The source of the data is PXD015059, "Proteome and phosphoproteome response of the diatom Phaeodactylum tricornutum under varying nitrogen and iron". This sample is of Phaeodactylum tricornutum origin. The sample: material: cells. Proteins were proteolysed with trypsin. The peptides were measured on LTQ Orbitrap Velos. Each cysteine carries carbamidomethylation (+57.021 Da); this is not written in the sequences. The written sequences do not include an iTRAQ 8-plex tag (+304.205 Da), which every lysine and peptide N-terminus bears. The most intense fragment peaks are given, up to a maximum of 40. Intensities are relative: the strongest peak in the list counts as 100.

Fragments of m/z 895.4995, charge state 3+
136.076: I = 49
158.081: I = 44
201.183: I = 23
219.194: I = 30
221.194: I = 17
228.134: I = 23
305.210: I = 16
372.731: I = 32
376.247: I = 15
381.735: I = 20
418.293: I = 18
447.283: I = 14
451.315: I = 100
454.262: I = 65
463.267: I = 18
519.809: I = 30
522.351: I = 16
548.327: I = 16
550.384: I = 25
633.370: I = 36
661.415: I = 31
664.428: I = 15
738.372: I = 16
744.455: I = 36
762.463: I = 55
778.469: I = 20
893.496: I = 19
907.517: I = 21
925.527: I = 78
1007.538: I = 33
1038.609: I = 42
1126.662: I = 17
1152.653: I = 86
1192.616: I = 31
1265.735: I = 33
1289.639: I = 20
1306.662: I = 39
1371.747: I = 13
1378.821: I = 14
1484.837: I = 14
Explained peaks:
451.315,y1
550.384,y2
664.428,y3
778.469,y4
893.496,y5
1007.538,y6
1192.616,y8
1306.662,y9
376.247,b1
447.283,b2
548.327,b3
661.415,b4
762.463,b5
925.527,b6
1038.609,b7
1152.653,b8
1265.735,b9
1378.821,b10
1289.639,y9-NH3
744.455,b5-H2O
907.517,b6-H2O
228.134,internal-IN
136.076,imm Y
305.210,tag ion
Top candidate: AATLTYINLLNGQNDNNVK
Est. probability: 99%
PTMs: only the fixed ones
Elemental formula: C103[13C]14H194N32[15N]2O37
Monoisotopic mass: 2683.4755 Da
Matched intensity: 67%
Bond coverage: 17 of 18
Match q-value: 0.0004
Protein match: Coatomer subunit beta (COPbeta, B7FZV8)
Protein positions: 303-321
Protein's organism: Phaeodactylum tricornutum
Precursor neutral mass: 2683.477 Da